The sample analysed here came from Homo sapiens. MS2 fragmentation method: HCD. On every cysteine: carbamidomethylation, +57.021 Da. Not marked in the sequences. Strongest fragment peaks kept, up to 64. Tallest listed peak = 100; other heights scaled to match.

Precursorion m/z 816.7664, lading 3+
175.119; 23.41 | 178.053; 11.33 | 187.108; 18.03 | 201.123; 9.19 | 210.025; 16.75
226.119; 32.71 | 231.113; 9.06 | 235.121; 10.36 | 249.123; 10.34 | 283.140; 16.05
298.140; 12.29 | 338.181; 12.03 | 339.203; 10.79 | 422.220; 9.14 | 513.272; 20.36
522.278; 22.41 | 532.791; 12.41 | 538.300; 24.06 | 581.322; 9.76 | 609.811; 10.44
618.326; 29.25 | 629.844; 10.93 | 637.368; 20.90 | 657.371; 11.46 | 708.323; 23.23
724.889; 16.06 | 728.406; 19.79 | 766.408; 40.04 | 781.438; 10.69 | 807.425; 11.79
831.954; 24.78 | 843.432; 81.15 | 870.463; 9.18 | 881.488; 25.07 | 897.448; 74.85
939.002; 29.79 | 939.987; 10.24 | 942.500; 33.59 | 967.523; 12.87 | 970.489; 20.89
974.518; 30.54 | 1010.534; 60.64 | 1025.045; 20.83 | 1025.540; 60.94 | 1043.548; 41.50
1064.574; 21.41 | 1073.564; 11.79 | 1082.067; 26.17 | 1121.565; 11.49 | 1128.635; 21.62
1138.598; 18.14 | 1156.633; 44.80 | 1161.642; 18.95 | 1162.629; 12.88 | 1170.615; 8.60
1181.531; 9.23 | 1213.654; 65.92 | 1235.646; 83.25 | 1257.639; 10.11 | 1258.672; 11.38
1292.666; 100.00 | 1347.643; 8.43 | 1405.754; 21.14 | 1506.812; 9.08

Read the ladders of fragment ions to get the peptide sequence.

Given a precursor m/z of 816.7664 and a charge of 3+, the neutral mass equals 2447.277 Da.

The y ions, taken from the C-terminus, build up from water plus a proton (19.018):
y1 175.119: +156.101 = R
y2 338.181: +163.062 = Y
y4 538.300: +200.119 = a gap that may be L/I + S, or T + V (this step gives no order)
y5 637.368: +99.068 = V
y6 766.408: +129.040 = E
y7 897.448: +131.040 = M
y8 1010.534: +113.086 = L/I
y9 1138.598: +128.064 = Q
y10 1235.646: +97.048 = P
y11 1292.666: +57.020 = G
y12 1405.754: +113.088 = L/I
y13 1506.812: +101.058 = T
The last y ion falls 941.47 short of MH+, which corresponds to a stretch of undetermined residues

The b series goes from the N-terminus, and its starting value is a proton (1.007):
b 657.371: +656.364 = a stretch of undetermined residues
b 728.406: +71.035 = A
b 843.432: +115.026 = possibly D
b 942.500: +99.068 = V
b 1043.548: +101.048 = T
b 1156.633: +113.085 = L/I
b 1213.654: +57.021 = G

The steps fix <656.364>A<115.026>VTLGPQLMEV<200.119>YR, where a mass stands for residues that they leave open. Each L may be isoleucine.

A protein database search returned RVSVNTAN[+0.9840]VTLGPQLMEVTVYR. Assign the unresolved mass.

- RVSVNT: calculated 656.361, observed 656.364
- N[+0.9840]: calculated 115.027, observed 115.026
- TV: calculated 200.116, observed 200.119
Peptide mass: 2447.284 Da (calculated).

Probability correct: 99%
Marked peaks: 175.119 -> y1; 187.108 -> internal-VS; 201.123 -> internal-VT; 226.119 -> internal-PQ; 283.140 -> internal-GPQ; 338.181 -> y2; 339.203 -> internal-PQL; 422.220 -> b8²⁺; 513.272 -> b10-H2O²⁺; 522.278 -> b10²⁺; 538.300 -> y4; 609.811 -> y10-NH3²⁺; 618.326 -> y10²⁺; 637.368 -> y5; 657.371 -> b6; 728.406 -> b7; 766.408 -> y6; 843.432 -> b8; 897.448 -> y7; 942.500 -> b9; 1010.534 -> y8; 1025.540 -> b10-H2O; 1043.548 -> b10; 1121.565 -> y9-NH3; 1128.635 -> a11; 1138.598 -> y9; 1156.633 -> b11; 1213.654 -> b12; 1235.646 -> y10; 1292.666 -> y11; 1405.754 -> y12; 1506.812 -> y13